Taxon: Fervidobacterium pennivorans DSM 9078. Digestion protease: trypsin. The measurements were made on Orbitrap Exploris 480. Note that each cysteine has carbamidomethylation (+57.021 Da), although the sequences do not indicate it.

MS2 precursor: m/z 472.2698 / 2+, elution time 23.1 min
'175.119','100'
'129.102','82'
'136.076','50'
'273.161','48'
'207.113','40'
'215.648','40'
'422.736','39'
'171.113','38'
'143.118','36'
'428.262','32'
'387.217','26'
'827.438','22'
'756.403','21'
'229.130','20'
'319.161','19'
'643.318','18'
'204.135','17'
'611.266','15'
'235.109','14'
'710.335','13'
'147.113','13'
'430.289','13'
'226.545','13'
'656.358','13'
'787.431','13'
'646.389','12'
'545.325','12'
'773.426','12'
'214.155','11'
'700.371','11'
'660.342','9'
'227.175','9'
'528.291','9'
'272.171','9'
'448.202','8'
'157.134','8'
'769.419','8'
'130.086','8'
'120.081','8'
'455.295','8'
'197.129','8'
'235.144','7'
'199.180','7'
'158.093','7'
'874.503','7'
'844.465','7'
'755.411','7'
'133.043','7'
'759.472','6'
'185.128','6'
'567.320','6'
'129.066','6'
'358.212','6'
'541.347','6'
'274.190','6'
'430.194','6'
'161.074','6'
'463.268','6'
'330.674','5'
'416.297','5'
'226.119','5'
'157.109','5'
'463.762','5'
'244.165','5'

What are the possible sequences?
VALDDVRR 99%

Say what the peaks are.
143.118 (a2), 157.109 (y1-H2O), 157.134 (int. AL-CO), 158.093 (y1-NH3), 171.113 (b2), 175.119 (y1), 185.128 (int. AL), 273.161 (y4++), 330.674 (y5++), 387.217 (y6++), 422.736 (y7++), 430.289 (y3), 463.268 (parent-H2O++), 528.291 (y4-NH3), 643.318 (y5-NH3), 660.342 (y5), 755.411 (y6-H2O), 756.403 (y6-NH3), 769.419 (b7), 773.426 (y6), 827.438 (y7-NH3), 844.465 (y7)

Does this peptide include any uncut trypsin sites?
Cleavage did not occur after R7; the total is 1.